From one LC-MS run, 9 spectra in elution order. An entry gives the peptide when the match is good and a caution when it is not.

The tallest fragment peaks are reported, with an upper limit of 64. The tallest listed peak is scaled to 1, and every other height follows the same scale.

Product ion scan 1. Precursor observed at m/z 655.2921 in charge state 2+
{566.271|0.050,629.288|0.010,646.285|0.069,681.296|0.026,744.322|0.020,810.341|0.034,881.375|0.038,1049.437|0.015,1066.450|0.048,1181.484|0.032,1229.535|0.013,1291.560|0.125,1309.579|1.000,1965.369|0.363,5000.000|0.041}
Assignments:
1309.58,parent
646.29,parent-H2O++
566.27,y5
1066.45,y10
881.38,y8
810.34,y7
1181.48,y11
681.30,y6
744.32,b7
1049.44,y10-NH3
629.29,b6
Suggested sequence: KDGQAEDYNGGR
Confidence in the match: 99%
Observed mass: 1308.570 Da
Order taken from the database: G3-Q4, Y8-R12

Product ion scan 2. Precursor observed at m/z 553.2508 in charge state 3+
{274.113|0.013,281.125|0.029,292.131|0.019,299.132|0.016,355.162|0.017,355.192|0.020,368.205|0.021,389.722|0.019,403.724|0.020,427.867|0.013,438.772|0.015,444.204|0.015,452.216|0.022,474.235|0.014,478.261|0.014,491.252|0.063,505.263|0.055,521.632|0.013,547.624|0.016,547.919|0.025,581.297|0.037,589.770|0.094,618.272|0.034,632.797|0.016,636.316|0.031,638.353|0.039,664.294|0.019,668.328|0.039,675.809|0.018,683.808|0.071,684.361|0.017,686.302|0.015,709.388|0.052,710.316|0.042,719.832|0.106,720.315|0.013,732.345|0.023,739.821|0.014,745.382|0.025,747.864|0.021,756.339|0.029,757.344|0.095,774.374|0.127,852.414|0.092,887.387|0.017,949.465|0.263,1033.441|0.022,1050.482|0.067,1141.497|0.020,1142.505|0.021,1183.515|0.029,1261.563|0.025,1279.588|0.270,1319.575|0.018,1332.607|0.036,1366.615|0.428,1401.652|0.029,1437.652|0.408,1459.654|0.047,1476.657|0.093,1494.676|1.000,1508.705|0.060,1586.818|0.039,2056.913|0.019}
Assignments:
1494.68,y13
1366.62,y11
1437.65,y12
1279.59,y10
774.37,y6
757.34,y6-NH3
589.77,y9++
1476.66,y13-H2O
683.81,y11++
1050.48,y8
491.25,y3
710.32,y12-H2O++
1261.56,y10-H2O
1033.44,y8-NH3
452.22,y7++
292.13,b3
274.11,b3-H2O
Suggested sequence: YGASTQFEPADC[Carbamidomethyl]RR
Confidence in the match: 99%
Observed mass: 1656.731 Da
Order taken from the database: P9-D11, C12-R14

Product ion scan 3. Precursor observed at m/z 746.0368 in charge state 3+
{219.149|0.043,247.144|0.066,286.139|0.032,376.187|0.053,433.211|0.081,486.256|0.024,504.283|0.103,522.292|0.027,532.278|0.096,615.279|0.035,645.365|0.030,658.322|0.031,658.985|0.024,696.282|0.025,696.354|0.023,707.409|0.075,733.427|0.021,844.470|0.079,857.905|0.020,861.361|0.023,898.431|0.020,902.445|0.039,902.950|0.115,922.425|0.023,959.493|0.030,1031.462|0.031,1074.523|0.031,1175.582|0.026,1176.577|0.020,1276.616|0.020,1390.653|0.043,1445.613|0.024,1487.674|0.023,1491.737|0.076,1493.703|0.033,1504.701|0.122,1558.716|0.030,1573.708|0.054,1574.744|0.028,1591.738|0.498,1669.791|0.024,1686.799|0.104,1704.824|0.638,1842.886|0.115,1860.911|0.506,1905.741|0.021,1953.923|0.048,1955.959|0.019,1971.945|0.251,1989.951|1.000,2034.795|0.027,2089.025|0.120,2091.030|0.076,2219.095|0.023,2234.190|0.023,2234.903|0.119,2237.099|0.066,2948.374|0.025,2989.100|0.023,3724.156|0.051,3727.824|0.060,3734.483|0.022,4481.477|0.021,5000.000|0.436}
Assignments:
1989.95,y18
1704.82,y15
1860.91,y17
1591.74,y14
1971.95,y18-H2O
1504.70,y13
2089.03,y19
1842.89,y17-H2O
1686.80,y15-H2O
504.28,y4-H2O
532.28,b5
433.21,b4
844.47,y7
707.41,y6
247.14,b2
1573.71,y14-H2O
376.19,b3
219.15,a2
1390.65,y12
902.45,y16++
286.14,internal-VEG
1074.52,y9
645.37,b6
959.49,y8
522.29,y4
1175.58,y10
922.43,b17++
1487.67,y13-NH3
1176.58,y10 isotope
1276.62,y11
857.91,b16++
Suggested sequence: FVEGVISNNTTDDHGKEFVK
Confidence in the match: 99%
Observed mass: 2235.089 Da
Order taken from the database: G15-K16, F18-K20

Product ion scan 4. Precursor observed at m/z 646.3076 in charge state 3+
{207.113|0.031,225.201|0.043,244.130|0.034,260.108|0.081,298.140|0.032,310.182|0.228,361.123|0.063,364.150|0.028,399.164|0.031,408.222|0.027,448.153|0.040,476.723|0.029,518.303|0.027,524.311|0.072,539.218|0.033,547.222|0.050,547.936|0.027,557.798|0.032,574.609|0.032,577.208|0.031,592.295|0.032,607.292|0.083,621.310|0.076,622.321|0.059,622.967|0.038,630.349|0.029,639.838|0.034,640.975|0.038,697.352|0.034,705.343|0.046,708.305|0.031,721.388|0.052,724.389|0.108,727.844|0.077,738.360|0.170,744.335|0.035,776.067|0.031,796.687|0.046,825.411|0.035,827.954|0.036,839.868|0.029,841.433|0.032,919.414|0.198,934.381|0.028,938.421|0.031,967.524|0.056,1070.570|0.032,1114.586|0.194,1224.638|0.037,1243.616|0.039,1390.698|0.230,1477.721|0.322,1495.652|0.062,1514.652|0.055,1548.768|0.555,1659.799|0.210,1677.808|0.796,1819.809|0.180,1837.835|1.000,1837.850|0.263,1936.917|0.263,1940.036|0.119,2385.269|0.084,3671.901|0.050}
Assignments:
1837.84,y15
1677.81,y14
1548.77,y13
1477.72,y12
1936.92,parent
1390.70,y11
310.18,y2
1659.80,y14-H2O
919.41,y15++
1114.59,y9
1819.81,y15-H2O
724.39,y6
260.11,b2
524.31,y4
622.32,y10++
967.52,y8
1514.65,b13
547.22,b5
448.15,internal-C[Carbamidomethyl]EAS
1243.62,y10
244.13,internal-DK
539.22,internal-FEFD
557.80,y9++
364.15,internal-SFE
Suggested sequence: VC[Carbamidomethyl]EASFEFDKAETLYK
Confidence in the match: 99%
Observed mass: 1935.901 Da
Order taken from the database: D9-K10, A11-E12, Y15-K16

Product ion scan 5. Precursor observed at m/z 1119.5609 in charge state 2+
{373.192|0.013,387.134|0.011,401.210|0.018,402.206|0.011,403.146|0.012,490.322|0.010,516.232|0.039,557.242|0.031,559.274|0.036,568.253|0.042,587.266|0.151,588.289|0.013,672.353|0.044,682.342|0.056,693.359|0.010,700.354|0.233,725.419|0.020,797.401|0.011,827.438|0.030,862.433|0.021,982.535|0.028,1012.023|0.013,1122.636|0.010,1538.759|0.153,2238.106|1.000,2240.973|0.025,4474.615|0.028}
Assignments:
2238.11,parent
700.35,b7
1538.76,y16
587.27,b6
682.34,b7-H2O
672.35,a7
516.23,b5
559.27,a6
557.24,internal-PGGMVD
982.54,y10
725.42,y7
403.15,b4
797.40,b8
Suggested sequence: DTGELALPGGMVDAGEHVSAAIK
Confidence in the match: 90%
Observed mass: 2237.107 Da
Order taken from the database: D1-E4, G9-D13, A14-E16, H17-K23

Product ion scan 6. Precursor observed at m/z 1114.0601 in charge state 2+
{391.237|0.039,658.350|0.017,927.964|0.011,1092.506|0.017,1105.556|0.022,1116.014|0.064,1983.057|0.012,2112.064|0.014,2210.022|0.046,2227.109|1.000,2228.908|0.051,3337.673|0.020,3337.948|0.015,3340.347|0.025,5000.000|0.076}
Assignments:
391.24,y3
1105.56,parent-NH3++
1092.51,b9
2112.06,y17
1983.06,y16
927.96,y15++
Suggested sequence: DEKKEEDAFHFIAYIPFK
Confidence in the match: 90%
Observed mass: 2226.106 Da
Order taken from the database: K4-F9, H10-I15, P16-K18

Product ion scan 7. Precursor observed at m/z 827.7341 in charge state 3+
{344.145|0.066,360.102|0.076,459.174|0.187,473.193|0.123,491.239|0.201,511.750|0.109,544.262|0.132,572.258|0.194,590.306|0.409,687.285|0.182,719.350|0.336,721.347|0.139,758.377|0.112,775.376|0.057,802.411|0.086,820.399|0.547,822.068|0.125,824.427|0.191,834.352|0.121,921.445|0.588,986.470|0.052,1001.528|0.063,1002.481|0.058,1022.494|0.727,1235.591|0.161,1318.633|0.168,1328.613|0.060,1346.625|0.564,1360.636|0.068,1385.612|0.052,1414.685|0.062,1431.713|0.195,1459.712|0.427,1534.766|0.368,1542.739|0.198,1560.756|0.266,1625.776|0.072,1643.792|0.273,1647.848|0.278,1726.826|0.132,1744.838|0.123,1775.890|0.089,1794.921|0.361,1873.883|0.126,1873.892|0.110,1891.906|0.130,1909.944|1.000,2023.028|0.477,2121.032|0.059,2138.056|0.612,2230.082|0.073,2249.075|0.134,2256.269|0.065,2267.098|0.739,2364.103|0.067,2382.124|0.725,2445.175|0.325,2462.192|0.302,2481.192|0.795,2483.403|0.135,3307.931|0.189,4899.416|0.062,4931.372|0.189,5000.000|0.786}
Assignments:
1909.94,y16
2481.19,parent
2267.10,y19
1022.49,y9
2382.12,y20
2138.06,y18
921.45,y8
1346.63,b11
820.40,y7
2023.03,y17
1459.71,b12
590.31,y5
1534.77,y13
1794.92,y15
719.35,y6
1647.85,y14
1643.79,b14-H2O
1560.76,b13
491.24,y4
1542.74,b13-H2O
1431.71,a12
572.26,b5
824.43,y14++
459.17,b4
687.29,b6
1318.63,a11
721.35,b12-H2O++
2249.08,y19-H2O
544.26,a5
1891.91,b16
1873.88,b16-H2O
822.07,parent-NH3+++
1744.84,b15-H2O
834.35,b7
511.75,y9++
360.10,internal-DED
2364.10,y20-H2O
344.15,b3
1328.61,b11-H2O
2121.03,y18-NH3
Suggested sequence: VDEDLDFLRDQITTTEVNMAR
Confidence in the match: 99%
Observed mass: 2480.180 Da
Order taken from the database: R9-Q11, N18-R21

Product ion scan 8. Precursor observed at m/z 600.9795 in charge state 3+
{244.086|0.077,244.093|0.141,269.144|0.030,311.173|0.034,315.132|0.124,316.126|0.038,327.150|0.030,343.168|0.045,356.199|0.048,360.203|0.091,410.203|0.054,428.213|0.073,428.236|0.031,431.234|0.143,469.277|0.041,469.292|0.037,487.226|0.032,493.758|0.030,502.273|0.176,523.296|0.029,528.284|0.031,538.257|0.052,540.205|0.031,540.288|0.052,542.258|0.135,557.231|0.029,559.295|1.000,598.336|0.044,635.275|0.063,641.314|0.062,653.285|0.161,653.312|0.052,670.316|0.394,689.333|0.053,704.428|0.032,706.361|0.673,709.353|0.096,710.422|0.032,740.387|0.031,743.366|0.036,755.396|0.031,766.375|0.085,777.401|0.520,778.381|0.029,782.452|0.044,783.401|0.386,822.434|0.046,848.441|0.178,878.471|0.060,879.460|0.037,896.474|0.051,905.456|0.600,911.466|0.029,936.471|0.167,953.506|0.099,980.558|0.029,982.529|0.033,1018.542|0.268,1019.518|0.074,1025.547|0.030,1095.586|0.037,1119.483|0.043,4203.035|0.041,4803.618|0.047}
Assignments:
559.30,y6
706.36,y7
905.46,y10
777.40,y8
783.40,b7
1018.54,y11
848.44,y9
502.27,y5
936.47,b9-NH3
431.23,y4
953.51,b9
360.20,y3
766.38,b7-NH3
878.47,b8-H2O
689.33,y7-NH3
538.26,b5-H2O
896.47,b8
343.17,y3-NH3
1095.59,b11
879.46,b8-NH3
Suggested sequence: EQALNQVLGAAFGAAGQR
Confidence in the match: 75%
Observed mass: 1799.917 Da

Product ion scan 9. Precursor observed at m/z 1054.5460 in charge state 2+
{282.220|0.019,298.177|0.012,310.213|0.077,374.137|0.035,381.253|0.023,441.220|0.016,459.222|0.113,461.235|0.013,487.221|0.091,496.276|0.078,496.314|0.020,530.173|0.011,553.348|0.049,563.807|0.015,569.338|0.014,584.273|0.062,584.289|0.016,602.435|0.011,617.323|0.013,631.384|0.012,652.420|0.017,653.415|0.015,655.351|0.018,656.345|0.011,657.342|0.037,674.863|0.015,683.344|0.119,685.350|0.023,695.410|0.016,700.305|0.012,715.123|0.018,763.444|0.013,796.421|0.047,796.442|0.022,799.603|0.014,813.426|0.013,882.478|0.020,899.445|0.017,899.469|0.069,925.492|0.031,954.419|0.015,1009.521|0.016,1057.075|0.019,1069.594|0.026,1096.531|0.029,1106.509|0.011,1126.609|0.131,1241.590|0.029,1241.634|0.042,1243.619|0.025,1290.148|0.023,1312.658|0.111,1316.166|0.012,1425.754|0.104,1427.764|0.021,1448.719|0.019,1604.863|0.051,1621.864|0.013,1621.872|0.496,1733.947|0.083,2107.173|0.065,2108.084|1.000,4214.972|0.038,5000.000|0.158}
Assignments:
2108.08,parent
1621.87,y16
1126.61,y11
683.34,b6
459.22,a4
1312.66,y13
1425.75,y14
487.22,b4
496.28,internal-PVIAD
310.21,internal-IPV
899.47,y8
584.27,b5
1604.86,y16-NH3
553.35,y5
796.42,b7
1241.63,y12
374.14,b3
925.49,y18++
1096.53,b11
1069.59,y10
381.25,internal-PVIA
655.35,a6
652.42,y6
563.81,y11++
Suggested sequence: [Gln->pyro-Glu]-QFDIPVIADGGISC[Carbamidomethyl]VGHIVK
Confidence in the match: 99%
Observed mass: 2107.077 Da
Order taken from the database: Q1-F2, S13-C14, G16-K20

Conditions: Sampled organism(s): Adineta vaga. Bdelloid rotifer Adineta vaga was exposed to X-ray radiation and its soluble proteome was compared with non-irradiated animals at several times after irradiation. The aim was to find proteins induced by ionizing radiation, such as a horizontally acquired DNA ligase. Conditions of this sample: material: whole animal soluble protein extract. Proteins were subjected to digestion with trypsin. The data come from timsTOF Pro.